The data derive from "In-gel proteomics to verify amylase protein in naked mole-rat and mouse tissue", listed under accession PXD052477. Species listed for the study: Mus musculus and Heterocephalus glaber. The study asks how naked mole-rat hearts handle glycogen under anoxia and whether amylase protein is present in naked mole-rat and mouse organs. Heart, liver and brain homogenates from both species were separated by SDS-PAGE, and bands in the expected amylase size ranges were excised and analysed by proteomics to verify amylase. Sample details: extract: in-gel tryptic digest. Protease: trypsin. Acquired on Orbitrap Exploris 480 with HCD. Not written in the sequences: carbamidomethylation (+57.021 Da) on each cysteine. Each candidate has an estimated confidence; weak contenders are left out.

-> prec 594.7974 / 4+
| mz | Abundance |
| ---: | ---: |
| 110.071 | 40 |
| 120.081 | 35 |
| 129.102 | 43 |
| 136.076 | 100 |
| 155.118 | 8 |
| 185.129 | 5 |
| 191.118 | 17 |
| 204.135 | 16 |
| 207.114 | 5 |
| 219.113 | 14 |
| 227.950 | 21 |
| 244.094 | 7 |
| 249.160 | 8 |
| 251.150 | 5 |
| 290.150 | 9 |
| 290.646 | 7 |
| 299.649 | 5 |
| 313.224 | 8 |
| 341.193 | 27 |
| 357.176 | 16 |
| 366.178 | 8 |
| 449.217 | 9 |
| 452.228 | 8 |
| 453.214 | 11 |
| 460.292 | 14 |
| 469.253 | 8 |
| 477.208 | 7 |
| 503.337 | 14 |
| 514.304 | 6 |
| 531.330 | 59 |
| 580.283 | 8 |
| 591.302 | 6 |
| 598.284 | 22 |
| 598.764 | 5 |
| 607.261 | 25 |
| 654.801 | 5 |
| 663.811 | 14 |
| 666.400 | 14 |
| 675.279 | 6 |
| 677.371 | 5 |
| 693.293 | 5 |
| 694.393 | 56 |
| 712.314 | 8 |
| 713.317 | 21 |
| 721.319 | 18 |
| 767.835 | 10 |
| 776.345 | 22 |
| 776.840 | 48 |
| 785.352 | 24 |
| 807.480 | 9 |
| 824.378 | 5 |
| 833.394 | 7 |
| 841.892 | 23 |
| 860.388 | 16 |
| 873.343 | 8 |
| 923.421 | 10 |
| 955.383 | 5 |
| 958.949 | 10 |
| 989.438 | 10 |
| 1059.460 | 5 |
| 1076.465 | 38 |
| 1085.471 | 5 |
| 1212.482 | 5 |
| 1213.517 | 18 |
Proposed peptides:
#1 KLAFAYLQDLHSEFDEQHGK | almost certain
Modified residues: none; Molecular formula: C108H158N28O33; Mass error: +2.5 ppm; Bonds covered: 16 of 19; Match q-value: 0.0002; Measured neutral mass: 2375.160 Da
Fragment ions:
m/z 110.071: Imm-H
m/z 120.081: Imm-F
m/z 129.102: y1-18
m/z 136.076: Imm-Y
m/z 185.129: int LA
m/z 191.118: int AF-28
m/z 204.135: y2
m/z 219.113: int AF
m/z 244.094: int QD
m/z 251.150: int LH
m/z 290.150: int AFA
m/z 290.646: y5-18(2+)
m/z 299.649: y5(2+)
m/z 313.224: b3
m/z 341.193: y3
m/z 357.176: int LQD
m/z 366.178: int DLH
m/z 452.228: y4-17
m/z 453.214: int AFAY
m/z 460.292: b4
m/z 469.253: y4
m/z 503.337: a5
m/z 514.304: b5-17
m/z 531.330: b5
m/z 580.283: y5-18
m/z 598.284: y5
m/z 598.764: y10-17(2+)
m/z 607.261: y10(2+)
m/z 654.801: y11-18(2+)
m/z 663.811: y11(2+)
m/z 666.400: a6
m/z 677.371: b6-17
m/z 694.393: b6
m/z 712.314: y12-18(2+)
m/z 713.317: y6
m/z 721.319: y12(2+)
m/z 776.345: y13-18(2+)
m/z 776.840: y13-17(2+)
m/z 785.352: y13(2+)
m/z 807.480: b7
m/z 833.394: y14-17(2+)
m/z 841.892: y14(2+)
m/z 860.388: y7
m/z 923.421: y15(2+)
m/z 958.949: y16(2+)
m/z 989.438: y8
m/z 1076.465: y9
m/z 1213.517: y10